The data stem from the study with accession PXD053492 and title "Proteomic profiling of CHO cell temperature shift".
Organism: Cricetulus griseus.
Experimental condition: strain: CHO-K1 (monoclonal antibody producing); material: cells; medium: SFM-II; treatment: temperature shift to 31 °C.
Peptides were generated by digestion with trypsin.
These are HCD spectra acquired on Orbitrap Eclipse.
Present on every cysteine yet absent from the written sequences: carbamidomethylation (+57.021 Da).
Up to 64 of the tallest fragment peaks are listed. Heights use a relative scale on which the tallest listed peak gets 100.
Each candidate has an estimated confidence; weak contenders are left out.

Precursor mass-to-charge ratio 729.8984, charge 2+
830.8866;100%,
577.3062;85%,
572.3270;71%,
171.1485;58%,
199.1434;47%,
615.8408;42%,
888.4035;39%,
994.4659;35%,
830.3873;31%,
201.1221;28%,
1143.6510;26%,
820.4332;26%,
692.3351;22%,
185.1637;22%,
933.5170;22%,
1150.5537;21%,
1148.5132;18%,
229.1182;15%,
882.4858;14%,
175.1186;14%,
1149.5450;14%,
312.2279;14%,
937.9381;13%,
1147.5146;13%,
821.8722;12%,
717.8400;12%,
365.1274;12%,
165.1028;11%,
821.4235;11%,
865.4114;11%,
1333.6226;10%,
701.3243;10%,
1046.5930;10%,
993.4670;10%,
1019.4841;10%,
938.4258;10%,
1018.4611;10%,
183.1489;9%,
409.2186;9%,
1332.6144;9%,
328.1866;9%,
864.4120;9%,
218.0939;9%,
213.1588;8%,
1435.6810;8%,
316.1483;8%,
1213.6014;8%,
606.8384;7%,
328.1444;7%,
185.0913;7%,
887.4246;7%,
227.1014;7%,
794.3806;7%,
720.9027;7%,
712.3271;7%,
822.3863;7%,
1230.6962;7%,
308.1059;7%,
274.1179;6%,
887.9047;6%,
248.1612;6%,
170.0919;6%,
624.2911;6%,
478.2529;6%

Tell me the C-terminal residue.
R, arginine.

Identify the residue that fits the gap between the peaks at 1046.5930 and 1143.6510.
Spacing 97.0580 -> proline (P), residue mass 97.0528.

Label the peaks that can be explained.
| m/z | ion |
|---|---|
| 175.1186 | y(1) |
| 409.2186 | y(3) |
| 577.3062 | y(5) |
| 692.3351 | y(6) |
| 820.4332 | y(7) |
| 933.5170 | y(8) |
| 1046.5930 | y(9) |
| 1143.6510 | y(10) |
| 572.3270 | y(10)++ |
| 1230.6962 | y(11) |
| 615.8408 | y(11)++ |
| 229.1182 | b(2) |
| 316.1483 | b(3) |
| 882.4858 | b(8) |
| 606.8384 | y(11)-H2O++ |
| 201.1221 | a(2) |
| 720.9027 | parent-H2O++ |

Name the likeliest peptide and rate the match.
- DISPLLKDPASFR (99%)
Looks chimeric with: VVIVDPETGKEMSVYEAYR (3+, m/z 729.03): b(2) 199.1434, b(3) 312.2279, y(5) 701.3243, y(7) 887.4246, y(8) 1018.4611, y(11) 1332.6144